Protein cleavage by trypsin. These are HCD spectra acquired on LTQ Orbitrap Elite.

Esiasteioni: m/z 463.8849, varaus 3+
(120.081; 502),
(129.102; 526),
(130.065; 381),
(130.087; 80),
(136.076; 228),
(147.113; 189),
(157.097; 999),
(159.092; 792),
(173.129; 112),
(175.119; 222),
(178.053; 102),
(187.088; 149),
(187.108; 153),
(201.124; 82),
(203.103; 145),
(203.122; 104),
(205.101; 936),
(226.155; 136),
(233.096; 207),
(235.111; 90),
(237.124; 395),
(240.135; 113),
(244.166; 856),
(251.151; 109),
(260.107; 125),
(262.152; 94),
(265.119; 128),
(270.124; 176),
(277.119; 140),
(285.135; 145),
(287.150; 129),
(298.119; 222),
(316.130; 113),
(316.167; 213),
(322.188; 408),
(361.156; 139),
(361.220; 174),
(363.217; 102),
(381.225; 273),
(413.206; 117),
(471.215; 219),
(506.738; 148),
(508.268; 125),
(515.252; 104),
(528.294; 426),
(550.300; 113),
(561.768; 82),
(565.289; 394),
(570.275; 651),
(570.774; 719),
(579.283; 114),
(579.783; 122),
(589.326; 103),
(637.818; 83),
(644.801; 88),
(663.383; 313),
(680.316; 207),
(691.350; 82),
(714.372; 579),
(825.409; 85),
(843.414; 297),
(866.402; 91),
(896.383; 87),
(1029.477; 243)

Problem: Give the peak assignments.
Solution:
147.11,y1
244.17,y2
381.23,y3
528.29,y4
714.37,y5
843.41,y6
515.25,y7++
579.28,y8++
644.80,y9++
233.10,b2
361.16,b3
129.10,y1-H2O
130.09,y1-NH3
226.16,y2-H2O
363.22,y3-H2O
825.41,y6-H2O
413.21,y6-H2O++
506.74,y7-NH3++
570.28,y8-H2O++
205.10,a2
260.11,internal MQ
285.14,internal FH
298.12,internal WE-H2O
316.13,internal WE
471.22,internal WFH
120.08,imm F
159.09,imm W
570.77,y8-H2O++ iso1
579.78,y8++ iso1

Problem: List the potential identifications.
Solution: TMQWEWFHPK
Reliability: 99%

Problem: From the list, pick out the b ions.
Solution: b2 and b3.

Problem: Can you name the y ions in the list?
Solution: y1, y2, y3, y4, y5, y6, y7, y8 and y9.

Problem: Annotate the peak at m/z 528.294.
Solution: Identity of m/z 528.294: y4 - the last 4 residues (FHPK), charge 1+.